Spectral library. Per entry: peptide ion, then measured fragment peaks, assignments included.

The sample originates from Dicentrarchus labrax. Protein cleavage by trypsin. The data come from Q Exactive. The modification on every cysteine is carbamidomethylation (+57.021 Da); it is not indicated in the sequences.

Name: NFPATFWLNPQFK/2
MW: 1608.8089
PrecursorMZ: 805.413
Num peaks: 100
115.087 44
120.081 999 F immonium
129.102 136 y1-H2O
130.065 200
130.086 94 y1-NH3
136.076 133
141.102 230 int(PA-CO)
143.118 47
144.562 43
147.113 138 y1
155.118 65
157.133 37
159.091 145 W immonium
169.097 355 int(PA)
172.076 93
173.093 44 int(AT)
173.128 188
175.087 90
175.119 91
191.118 37
199.181 35
201.123 166
203.121 53
204.134 99
212.103 38 int(NP)
217.097 282
217.134 42
221.129 51 int(TF-CO)
226.118 228 int(PQ)
227.113 67
229.118 47
231.115 54
234.124 866 a2
235.108 58
241.082 41
246.091 45
249.124 37 int(TF)
252.134 192 int(PAT-H2O)
262.118 120 b2
263.103 38
270.145 328 int(PAT)
272.175 37
276.170 36 y2-H2O
289.162 34
294.181 180 y2
306.159 35 int(FW-CO)
314.207 80
317.218 48
323.134 34
334.155 48 int(FW)
340.161 55 int(NPQ)
342.202 99
359.172 130 b3
371.207 51
373.187 81 int(PQF)
389.218 61
391.195 40
399.203 118
405.214 35 y3-NH3
411.223 39
414.216 49 int(WLN)
417.213 116 int(FPAT)
446.237 59
456.227 34
484.258 42
491.223 40
519.293 852 y4
542.317 37
565.308 56
575.300 72
603.291 66 int(PATFW)
616.308 78 y5-NH3
633.335 364 y5
637.239 36
659.383 87
665.852 64 y11-H2O++
666.352 77 y11-H2O++ iso1
674.853 67 y11++
675.352 76 y11++ iso1
678.394 71
716.379 74 int(PATFWL)
746.420 333 y6
777.466 51
795.378 35
812.408 51
813.399 47
830.421 63
878.508 120
922.426 42
932.499 470 y7
956.551 552
963.489 64
977.580 54
1069.637 68
1079.566 287 y8
1088.595 36
1180.613 210 y9
1184.664 115
1251.654 123 y10
1348.706 273 y11
How sure: 0.99

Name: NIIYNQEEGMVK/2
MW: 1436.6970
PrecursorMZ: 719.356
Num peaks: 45
110.682 53
117.440 41
118.094 36
124.934 35
129.102 85 y1-H2O
136.076 82 Y immonium
141.102 38
144.562 54
147.113 145 y1
155.118 165
183.113 108
190.278 37
196.771 55
200.139 999 a2
226.156 65
228.134 516 b2
244.166 121
246.181 49 y2
249.160 55
251.619 40
264.191 40
266.643 38
278.113 44 int(YN)
278.722 36
283.347 51
341.218 125 b3
358.974 44
434.243 121 y4
462.577 37
563.287 72 y5
583.210 44
625.635 41
630.213 37
671.249 45
691.665 41
692.329 47 y6
735.670 52
759.288 45
781.676 40
820.385 50 y7
934.425 159 y8
1008.335 42
1097.493 253 y9
1210.578 209 y10
1272.312 46
How sure: 0.99

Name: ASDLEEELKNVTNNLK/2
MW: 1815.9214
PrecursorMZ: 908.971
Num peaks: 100
129.102 661 y1-H2O
130.086 428 y1-NH3
136.076 275
141.066 125 b2-H2O
147.113 584 y1
155.118 160
159.077 128 b2
171.113 124
175.119 270
185.165 108
200.139 153
201.123 242 int(VT)
202.083 135
203.121 116
215.139 115 int(LE-CO)
216.098 114 int(TN)
229.093 98 int(NN)
229.118 119 int(DL)
231.116 152
243.134 223 int(LE)
244.093 240
244.128 86
246.127 127
256.093 601 b3-H2O
259.093 257 int(EE)
260.197 359 y2
272.135 137
274.103 999 b3
277.118 100
315.166 94 int(NVT)
330.142 116 int(TNN)
343.162 140
345.159 98
357.177 106
357.213 159 y3-NH3
359.193 436 a4
372.177 124 int(LEE)
374.240 281 y3
383.191 90
387.187 261 b4
388.135 180 int(EEE)
403.146 91
442.727 86
443.223 102 int(TNNL)
445.190 93 int(SDLE)
466.233 132
471.209 109
471.257 95 y4-NH3
472.204 203
488.237 99 a5
488.283 292 y4
498.221 124 b5-H2O
501.221 96 int(LEEE)
516.230 281 b5
571.272 144
589.331 578 y5
627.261 115 b6-H2O
645.271 179 b6
651.358 126 y11++
674.298 94
688.399 174 y6
700.313 126
715.879 97 y12++
756.302 134 b7-H2O
772.419 170 y13++
774.315 265 b7
785.416 130 y7-NH3
789.324 176
794.408 145
802.441 771 y7
816.375 350
830.435 112
868.392 144
877.363 101
878.367 211
886.373 347
887.396 219 b8
899.880 90
900.458 255 parent-NH3++
913.511 111 y8-NH3
930.536 808 y8
983.416 110
988.425 115
1022.518 120
1043.619 571 y9
1109.552 178
1111.540 109
1129.534 110 b10
1130.544 183
1155.637 174 y10-NH3
1172.667 414 y10
1184.661 114
1228.607 239 b11
1272.612 225
1301.708 400 y11
1329.644 88 b12
1396.683 88
1413.732 112 y12-NH3
1430.746 326 y12
1443.699 140 b13
How sure: 0.99

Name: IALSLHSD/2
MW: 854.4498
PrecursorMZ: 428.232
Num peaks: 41
69.071 44
70.066 19
72.081 48
84.045 23
84.081 20
86.097 999 L/I immonium
102.055 17
110.072 140 H immonium
120.081 19
129.102 24
130.086 10
147.113 14
157.134 253 a2
175.119 13
185.128 182 b2
187.144 14
199.180 17
201.124 13 int(LS)
203.128 19
223.155 13 int(LH-CO)
225.098 32 int(HS)
251.150 21 int(LH)
272.160 12 int(ALS)
320.171 14 int(SLH-H2O)
338.182 45 int(SLH)
340.125 53 y3-H2O
358.135 140 y3
359.028 20
375.235 14
423.271 33
451.267 33 int(LSLH)
453.208 11 y4-H2O
471.219 22 y4
494.309 19
522.303 22
538.298 12
540.241 11 y5-H2O
558.251 46 y5
653.323 11 y6-H2O
671.335 54 y6
742.375 35 y7
How sure: 0.99